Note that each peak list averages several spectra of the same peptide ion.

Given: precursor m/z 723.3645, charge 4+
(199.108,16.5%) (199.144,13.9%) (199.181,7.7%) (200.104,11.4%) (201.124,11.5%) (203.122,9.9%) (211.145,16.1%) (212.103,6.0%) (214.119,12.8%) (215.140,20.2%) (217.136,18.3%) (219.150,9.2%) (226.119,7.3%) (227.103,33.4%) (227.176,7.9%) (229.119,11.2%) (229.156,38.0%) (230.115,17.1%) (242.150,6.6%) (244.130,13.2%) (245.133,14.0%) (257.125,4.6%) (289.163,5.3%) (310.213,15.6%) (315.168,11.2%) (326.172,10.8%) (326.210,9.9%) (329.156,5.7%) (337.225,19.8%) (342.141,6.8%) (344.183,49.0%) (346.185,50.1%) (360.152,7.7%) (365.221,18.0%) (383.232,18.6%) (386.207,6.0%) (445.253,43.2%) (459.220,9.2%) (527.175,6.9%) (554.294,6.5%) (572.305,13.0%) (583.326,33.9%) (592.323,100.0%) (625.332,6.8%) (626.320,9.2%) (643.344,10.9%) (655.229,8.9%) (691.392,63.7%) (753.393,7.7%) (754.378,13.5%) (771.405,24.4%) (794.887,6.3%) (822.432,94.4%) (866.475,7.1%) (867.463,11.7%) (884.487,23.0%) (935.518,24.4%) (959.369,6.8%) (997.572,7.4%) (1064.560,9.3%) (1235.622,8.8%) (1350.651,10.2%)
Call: VSNSALAQILESAQQDGNEIMVFVGNR - 0.99
Modifications: none | Theoretical neutral mass: 2889.4291 Da
Identified fragments: 199.181 (internal-IL-CO), 200.104 (internal-AQ), 217.136 (internal-IM-CO), 227.176 (internal-IL), 242.150 (internal-QI), 245.133 (internal-IM), 257.125 (internal-QQ), 289.163 (y2), 329.156 (y3-NH3), 346.185 (y3), 360.152 (internal-SNSA), 386.207 (internal-NSAL), 445.253 (y4), 459.220 (b5), 554.294 (b6-H2O), 572.305 (b6), 592.323 (y5), 625.332 (b7-H2O), 626.320 (b7-NH3), 643.344 (b7), 691.392 (y6), 753.393 (b8-H2O), 754.378 (b8-NH3), 771.405 (b8), 794.887 (y14-H2O++), 822.432 (y7), 866.475 (b9-H2O), 867.463 (b9-NH3), 884.487 (b9), 935.518 (y8), 997.572 (b10), 1064.560 (y9), 1235.622 (y11), 1350.651 (y12)

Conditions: The origin of the sample is Escherichia coli. How were the ions fragmented? By HCD.